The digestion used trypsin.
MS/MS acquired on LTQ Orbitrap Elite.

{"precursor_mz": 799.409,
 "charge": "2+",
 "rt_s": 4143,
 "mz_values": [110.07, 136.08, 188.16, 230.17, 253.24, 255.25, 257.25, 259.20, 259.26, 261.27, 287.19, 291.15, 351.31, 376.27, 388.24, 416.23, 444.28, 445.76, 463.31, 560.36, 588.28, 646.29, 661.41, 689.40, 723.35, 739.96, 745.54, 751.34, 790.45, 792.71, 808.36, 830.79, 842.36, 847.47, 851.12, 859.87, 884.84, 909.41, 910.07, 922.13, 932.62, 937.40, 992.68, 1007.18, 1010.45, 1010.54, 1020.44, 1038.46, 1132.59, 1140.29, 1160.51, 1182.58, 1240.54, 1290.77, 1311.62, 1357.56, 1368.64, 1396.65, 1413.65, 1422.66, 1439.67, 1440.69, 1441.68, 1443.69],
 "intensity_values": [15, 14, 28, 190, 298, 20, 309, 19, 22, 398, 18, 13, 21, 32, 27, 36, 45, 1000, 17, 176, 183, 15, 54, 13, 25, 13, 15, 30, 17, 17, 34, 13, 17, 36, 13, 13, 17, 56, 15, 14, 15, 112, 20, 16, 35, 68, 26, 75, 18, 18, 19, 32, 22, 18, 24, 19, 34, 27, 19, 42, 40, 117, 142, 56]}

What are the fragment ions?
136.08 is imm. Y, 230.17 is tag ion, 259.20 is a1, 287.19 is b1, 376.27 is y1, 388.24 is a2, 416.23 is b2, 463.31 is y2, 560.36 is y3, 588.28 is b4, 661.41 is y4, 723.35 is a5, 751.34 is b5, 790.45 is y5, 808.36 is b6, 847.47 is y6, 909.41 is a7, 937.40 is b7, 1010.45 is a8, 1010.54 is y7, 1020.44 is b8-18, 1038.46 is b8, 1182.58 is y9, 1311.62 is y10

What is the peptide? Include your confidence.
(+229.16)-GEGDYGETPSK(+229.16) (confident, 99%)

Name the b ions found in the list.
b1, b2, b4, b5, b6, b7 and b8.

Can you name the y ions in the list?
y1, y2, y3, y4, y5, y6, y7, y9 and y10.

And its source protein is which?
Rootletin (MGAL_10B030738, A0A8B6DTX0), residues 149 to 159.

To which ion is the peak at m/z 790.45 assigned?
m/z 790.45 = y5; the last 5 residues (ETPSK), charge 1+.